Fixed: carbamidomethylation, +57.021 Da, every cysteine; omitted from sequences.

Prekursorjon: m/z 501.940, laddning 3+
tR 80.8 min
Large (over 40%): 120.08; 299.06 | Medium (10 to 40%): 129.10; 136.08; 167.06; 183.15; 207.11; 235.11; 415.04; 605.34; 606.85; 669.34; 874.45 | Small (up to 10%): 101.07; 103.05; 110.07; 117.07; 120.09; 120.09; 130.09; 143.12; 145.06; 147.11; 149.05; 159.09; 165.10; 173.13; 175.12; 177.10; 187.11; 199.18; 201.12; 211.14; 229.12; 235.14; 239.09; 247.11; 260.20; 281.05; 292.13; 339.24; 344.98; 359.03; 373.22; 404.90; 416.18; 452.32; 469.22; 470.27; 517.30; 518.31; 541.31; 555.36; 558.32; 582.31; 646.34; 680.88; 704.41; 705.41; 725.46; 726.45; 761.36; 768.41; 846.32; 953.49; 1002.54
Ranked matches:
#1 SGFPIKLDEEQLK, probability 99%
PTMs: none
Formula: C68H110N16O22
Backbone bonds with an ion: 10 of 12
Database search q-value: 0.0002
Source protein: URB2 ribosome biogenesis 2 homolog (S. cerevisiae) (Urb2, E9Q7L1)
Location: 881-893
Species: Mus musculus
What each peak is: imm(F) 120.08, y1-H2O 129.10, y10++ 606.85, y7 874.45, y8 1002.54, y1 147.11, b2 145.06, y6 761.36, y10+++ 404.90, y9++ 558.32, a2 117.07, y1-NH3 130.09, y2 260.20, y5 646.34, b3 292.13, imm(Q) 101.07, internal-PIK 339.24, y4 517.30, internal-PIKL 452.32

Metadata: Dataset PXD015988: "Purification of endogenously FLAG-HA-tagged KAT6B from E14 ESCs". The sample material stems from Mus musculus. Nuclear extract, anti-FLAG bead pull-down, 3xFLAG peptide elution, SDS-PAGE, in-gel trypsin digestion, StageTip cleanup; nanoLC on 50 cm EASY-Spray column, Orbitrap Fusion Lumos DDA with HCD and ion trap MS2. The sample: strain: E14 embryonic stem cells; material: nuclear extract; genotype: endogenous N-terminal FLAG-HA-tagged Kat6b; treatment: FLAG affinity purification, bait KAT6B; extract: anti-FLAG pull-down eluate, in-gel trypsin digest. Digestion enzyme: trypsin. The spectra come from Orbitrap Fusion Lumos, and fragmentation was by HCD.